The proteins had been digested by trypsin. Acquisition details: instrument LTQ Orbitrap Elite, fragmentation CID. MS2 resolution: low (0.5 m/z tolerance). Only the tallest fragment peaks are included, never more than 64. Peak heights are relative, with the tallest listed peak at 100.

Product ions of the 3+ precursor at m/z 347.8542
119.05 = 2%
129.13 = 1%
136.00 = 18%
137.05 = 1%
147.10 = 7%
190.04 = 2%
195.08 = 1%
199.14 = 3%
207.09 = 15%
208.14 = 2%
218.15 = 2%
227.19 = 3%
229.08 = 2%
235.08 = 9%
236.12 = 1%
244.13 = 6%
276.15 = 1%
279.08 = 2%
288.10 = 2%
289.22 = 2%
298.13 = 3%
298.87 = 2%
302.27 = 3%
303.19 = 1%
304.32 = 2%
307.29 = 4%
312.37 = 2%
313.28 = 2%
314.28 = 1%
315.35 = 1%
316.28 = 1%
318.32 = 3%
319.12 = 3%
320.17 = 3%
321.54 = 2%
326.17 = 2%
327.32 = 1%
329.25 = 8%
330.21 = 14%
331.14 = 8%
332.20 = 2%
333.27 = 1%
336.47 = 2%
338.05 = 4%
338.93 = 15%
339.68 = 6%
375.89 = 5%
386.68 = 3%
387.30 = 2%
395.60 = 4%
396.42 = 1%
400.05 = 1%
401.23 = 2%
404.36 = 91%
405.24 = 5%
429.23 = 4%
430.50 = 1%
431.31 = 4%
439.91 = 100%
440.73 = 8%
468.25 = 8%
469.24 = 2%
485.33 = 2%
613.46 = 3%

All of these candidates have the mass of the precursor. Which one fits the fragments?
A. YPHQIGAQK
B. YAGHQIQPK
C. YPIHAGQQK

Best fit: B
How many b and y ions match? 4 for A, 12 for B and 3 for C.

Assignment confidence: confident
Peak identities: {"439.91": "y8++", "404.36": "y7++", "136.00": "imm. Y", "207.09": "a2", "235.08": "b2", "468.25": "y4-NH3", "147.10": "y1", "244.13": "y2", "307.29": "y5++", "429.23": "b4", "485.33": "y4", "279.08": "b5++", "469.24": "y4-NH3 iso1"}